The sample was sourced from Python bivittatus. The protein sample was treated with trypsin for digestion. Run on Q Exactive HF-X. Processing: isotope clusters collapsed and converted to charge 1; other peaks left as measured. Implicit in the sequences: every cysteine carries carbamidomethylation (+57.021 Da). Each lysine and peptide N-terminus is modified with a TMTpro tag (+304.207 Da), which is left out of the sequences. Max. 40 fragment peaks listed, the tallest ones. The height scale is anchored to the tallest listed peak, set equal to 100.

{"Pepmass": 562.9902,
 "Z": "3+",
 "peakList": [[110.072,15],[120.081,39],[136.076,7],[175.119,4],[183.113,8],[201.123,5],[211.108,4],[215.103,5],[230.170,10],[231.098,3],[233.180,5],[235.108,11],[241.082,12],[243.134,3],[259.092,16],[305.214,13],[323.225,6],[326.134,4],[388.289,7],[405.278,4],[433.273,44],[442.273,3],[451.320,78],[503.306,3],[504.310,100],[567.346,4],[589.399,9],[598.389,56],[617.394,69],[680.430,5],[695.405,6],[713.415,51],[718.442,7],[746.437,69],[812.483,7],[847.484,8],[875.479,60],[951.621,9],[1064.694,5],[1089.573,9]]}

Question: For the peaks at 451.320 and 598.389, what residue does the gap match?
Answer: Observed difference: 147.069. Matching residue: phenylalanine (F). Residue mass: 147.068.

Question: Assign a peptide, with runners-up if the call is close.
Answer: QALEEVDFK, probability 99%

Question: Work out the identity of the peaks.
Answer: b2 504.310, y1 451.320, b4 746.437, b3 617.394, b5 875.479, y2 598.389, y3 713.415, b1 433.273, F immonium 120.081, int. EE 259.092, whole tag 305.214, int. EE-18 241.082, a3 589.399, b7 1089.573, a5 847.484, y4 812.483, a4 718.442, y3-18 695.405, int. VD 215.103, a1 405.278, int. LE 243.134, int. EE-28 231.098

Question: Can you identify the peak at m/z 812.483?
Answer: m/z 812.483, ion y4, the last 4 residues (VDFK), charge 1+.

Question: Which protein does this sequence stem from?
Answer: Coiled-coil domain-containing protein 167 (CCDC167, A0A9F2WHD3), residues 130 to 138.

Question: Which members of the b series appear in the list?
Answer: b1, b2, b3, b4, b5 and b7.